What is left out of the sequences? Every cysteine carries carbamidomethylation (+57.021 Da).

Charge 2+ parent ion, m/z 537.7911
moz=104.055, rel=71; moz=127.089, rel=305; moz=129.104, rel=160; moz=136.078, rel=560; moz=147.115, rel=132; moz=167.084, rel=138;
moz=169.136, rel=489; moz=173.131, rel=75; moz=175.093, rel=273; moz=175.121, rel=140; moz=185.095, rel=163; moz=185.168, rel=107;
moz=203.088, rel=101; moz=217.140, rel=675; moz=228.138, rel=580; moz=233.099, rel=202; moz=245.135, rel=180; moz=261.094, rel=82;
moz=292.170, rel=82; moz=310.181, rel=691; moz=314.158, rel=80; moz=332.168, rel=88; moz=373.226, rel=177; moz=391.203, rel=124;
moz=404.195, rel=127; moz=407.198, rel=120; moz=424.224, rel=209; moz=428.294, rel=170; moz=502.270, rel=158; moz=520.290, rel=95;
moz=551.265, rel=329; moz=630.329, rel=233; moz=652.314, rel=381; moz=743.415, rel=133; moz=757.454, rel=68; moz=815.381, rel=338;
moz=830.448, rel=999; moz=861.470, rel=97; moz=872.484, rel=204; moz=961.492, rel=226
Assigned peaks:
m/z 175.121: y1
m/z 373.226: y3
m/z 502.270: y4
m/z 630.329: y5
m/z 743.415: y6
m/z 830.448: y7
m/z 961.492: y8
m/z 245.135: b2
m/z 332.168: b3
m/z 314.158: b3-H2O
m/z 217.140: a2
m/z 104.055: imm. M
Possible peptides:
1. IMSLQEPTR (prob. 0.99)
Mods: none; Formula: C45H79N13O15S; Precursor mass error: +12.8 ppm; Intensity explained: 33%; Bond coverage: 7 of 8; Source protein: Tryptophan--tRNA ligase (trpS, A0A1D2LWH5); Species: Brochothrix thermosphacta; Measured neutral mass: 1073.568 Da; Stretches of unproven order: P7-T8

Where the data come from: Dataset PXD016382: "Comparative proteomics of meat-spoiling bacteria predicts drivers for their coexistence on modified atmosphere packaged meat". Conditions of this sample: material: bacterial cells; medium: meat simulation medium; time: exponential growth phase. Proteolytic enzyme: trypsin. The instrument was Q Exactive HF-X, and the fragmentation method was HCD.